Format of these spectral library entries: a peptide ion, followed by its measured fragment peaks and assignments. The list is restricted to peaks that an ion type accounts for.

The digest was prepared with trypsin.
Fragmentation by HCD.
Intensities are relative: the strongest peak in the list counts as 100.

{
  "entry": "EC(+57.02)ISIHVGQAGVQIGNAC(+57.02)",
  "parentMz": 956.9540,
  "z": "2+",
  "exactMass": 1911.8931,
  "mz": [179.048,243.108,250.085,290.079,403.163,421.148,472.183,534.235,585.269,662.289,740.336,832.409,839.405,867.932,947.945,948.441,1095.522,1152.536,1251.616,1379.674,1492.760],
  "intensity": [100,30,90,26,23,58,20,39,23,33,31,20,27,75,23,42,25,23,67,51,60],
  "ann": ["y1","int GNA","y2","b2","b3","y4","b4-H2O","y5","b5-H2O","y6","b6","b16(2+)","b7","b17(2+)","parent-H2O(2+)","parent-NH3(2+)","b10","b11","b12","b13","b14"]
}
Probability correct: 0.99

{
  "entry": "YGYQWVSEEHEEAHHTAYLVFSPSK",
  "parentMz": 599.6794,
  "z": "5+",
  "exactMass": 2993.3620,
  "mz": [157.097,159.092,185.092,193.097,207.113,216.134,221.092,234.145,235.107,283.153,292.128,313.188,331.198,332.688,384.155,418.230,512.213,565.298,664.366,685.624,698.290,733.344,739.980,777.674,810.695,1027.933,1109.465,1166.008],
  "intensity": [6,13,10,11,8,7,15,17,5,22,7,7,63,6,9,42,9,100,21,15,9,17,53,72,15,10,12,13],
  "ann": ["y3-H2O(2+)","imm W","int SP","a2","int AY-CO","y2-H2O","b2","y2","int AY","y5(2+)","int YQ","y3-H2O","y3","y6(2+)","b3","y4","b4","y5","y6","b17(3+)","b5","y19(3+)","b18(3+)","b19(3+)","b20(3+)","b17(2+)","b18(2+)","b19(2+)"]
}
Probability correct: 0.99

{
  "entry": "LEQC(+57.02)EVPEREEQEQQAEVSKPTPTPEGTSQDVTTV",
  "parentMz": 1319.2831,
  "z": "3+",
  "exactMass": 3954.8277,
  "mz": [175.107,185.092,187.107,199.107,203.102,215.139,219.134,243.133,320.181,371.192,660.265,759.333,956.917,992.438,1056.960,1106.493,1133.528,1313.109,1313.612,1331.631,1399.610,1412.154,1527.677,1529.727,1599.256,1656.717,1744.858,1769.309,1784.775,1818.835],
  "intensity": [36,28,35,32,58,32,60,33,32,32,29,57,27,30,42,45,52,28,100,29,30,53,32,50,53,37,30,29,29,37],
  "ann": ["int TT-CO","int TT-H2O","int VS","int PT","int TT","a2","y2","b2","y3","b3","b5","b6","b15(2+)","b16(2+)","b17(2+)","b18(2+)","y11","b22(2+)","parent-NH3(3+)","y13","b11","b24(2+)","b12","y15","y29(2+)","b13","y17","b31(2+)","b14","b32(2+)"]
}
Probability correct: 0.99